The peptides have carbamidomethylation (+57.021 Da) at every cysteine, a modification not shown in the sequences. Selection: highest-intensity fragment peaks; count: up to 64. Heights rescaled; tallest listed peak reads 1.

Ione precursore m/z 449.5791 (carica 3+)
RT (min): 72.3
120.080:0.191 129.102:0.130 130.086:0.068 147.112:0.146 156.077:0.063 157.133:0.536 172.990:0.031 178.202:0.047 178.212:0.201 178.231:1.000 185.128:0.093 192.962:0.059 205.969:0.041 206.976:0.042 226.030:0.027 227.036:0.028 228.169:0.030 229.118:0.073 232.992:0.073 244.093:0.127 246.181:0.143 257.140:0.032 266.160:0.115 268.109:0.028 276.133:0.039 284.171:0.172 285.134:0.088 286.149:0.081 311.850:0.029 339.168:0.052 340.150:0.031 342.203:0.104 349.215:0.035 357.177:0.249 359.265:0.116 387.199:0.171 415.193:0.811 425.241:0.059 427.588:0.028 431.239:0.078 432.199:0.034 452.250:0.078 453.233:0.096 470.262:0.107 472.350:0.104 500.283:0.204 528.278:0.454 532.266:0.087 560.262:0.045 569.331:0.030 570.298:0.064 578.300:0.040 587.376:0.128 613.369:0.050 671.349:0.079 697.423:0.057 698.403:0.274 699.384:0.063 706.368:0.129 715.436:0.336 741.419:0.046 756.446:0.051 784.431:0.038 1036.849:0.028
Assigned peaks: 147.112 is y1 +K; 284.171 is y2 +H; 431.239 is y3 +F; 578.300 is y4 +F; 706.368 is y6 +GA; 286.149 is b2 +RE; 415.193 is b3 +E; 528.278 is b4 +I; 129.102 is y1-H2O; 130.086 is y1-NH3; 266.160 is y2-H2O; 387.199 is a3; 500.283 is a4; 276.133 is int GAF; 432.199 is int FFH; 120.080 is imm(F)
Candidate: REEILGAFFHK
Estimated confidence: 99%
Could also be: none found
Mods: none
Elemental formula: C63H95N17O16
Error: +0.9 ppm
Explained intensity: 35%
Observed mass: 1345.715 Da
Order taken from the database: R1-E2, G6-A7

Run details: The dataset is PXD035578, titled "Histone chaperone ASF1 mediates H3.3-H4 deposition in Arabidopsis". Organism of origin: Arabidopsis thaliana. Sample conditions: strain: Col-0; method: IP-MS, 140 min gradient, Orbitrap. The digesting enzyme was trypsin. Fragmentation = HCD.